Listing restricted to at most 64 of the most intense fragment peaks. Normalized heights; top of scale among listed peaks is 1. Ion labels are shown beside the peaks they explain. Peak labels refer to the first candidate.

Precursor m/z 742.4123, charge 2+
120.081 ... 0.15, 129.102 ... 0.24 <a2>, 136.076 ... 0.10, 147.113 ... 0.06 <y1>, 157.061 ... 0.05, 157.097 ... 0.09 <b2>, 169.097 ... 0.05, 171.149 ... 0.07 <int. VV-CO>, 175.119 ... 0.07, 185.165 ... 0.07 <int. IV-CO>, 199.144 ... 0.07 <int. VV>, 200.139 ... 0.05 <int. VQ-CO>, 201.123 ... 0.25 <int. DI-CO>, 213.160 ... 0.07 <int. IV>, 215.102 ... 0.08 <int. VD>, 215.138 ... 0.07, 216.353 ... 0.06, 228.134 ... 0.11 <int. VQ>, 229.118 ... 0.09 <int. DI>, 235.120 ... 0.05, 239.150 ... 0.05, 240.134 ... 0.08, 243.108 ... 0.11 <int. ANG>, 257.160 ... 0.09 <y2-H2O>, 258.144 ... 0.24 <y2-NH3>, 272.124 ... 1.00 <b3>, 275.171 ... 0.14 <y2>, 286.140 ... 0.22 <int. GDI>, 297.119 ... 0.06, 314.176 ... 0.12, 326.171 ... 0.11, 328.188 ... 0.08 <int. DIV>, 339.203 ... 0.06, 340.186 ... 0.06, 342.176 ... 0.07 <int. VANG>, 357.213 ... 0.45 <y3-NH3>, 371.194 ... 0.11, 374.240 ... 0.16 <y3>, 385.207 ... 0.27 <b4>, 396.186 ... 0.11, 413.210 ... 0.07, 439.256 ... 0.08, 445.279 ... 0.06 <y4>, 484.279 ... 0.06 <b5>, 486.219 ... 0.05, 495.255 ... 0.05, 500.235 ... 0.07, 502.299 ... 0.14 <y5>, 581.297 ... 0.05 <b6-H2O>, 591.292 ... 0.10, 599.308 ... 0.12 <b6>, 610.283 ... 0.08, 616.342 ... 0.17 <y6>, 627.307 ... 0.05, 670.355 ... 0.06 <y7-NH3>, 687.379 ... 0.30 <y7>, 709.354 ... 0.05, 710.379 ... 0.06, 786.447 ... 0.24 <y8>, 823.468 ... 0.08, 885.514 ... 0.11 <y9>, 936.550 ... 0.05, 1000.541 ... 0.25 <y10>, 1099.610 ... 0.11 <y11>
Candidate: VGDIVDVVANGAVQK
Estimated confidence: very strong
Theoretical neutral mass: 1482.8042 Da
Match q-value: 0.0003
Protein: 60S ribosomal protein L21-A (AA0117_g11844, A0A177E366)
Protein positions: 36-50
Order not fixed by the main ion series: V1-G2

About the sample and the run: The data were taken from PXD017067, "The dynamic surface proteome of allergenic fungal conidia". Experimental condition: organism: Alternaria alternata; material: resting conidia. Cleavage enzyme: trypsin. Measurements were performed with Q Exactive as the instrument.